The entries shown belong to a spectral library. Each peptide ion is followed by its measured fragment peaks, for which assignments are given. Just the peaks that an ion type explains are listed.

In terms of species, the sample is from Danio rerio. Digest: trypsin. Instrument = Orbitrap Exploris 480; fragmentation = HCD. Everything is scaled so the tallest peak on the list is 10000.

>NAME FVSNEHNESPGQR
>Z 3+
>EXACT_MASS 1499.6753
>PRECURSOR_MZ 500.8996
mz	Intensity	Ion
110.071	2115	imm H
120.081	10000	imm F
175.119	999	y1+
219.149	5029	a2+
247.144	677	b2+
457.253	1970	y4+
462.719	2330	y8++
468.185	786	int. SNEH
544.284	1814	y5+
584.261	911	y10++
619.264	995	y11-NH3++
627.777	4888	y11++
673.326	1533	y6+
677.313	1273	y12++
787.371	3042	y7+
924.427	1235	y8+
END
Est. probability: 0.99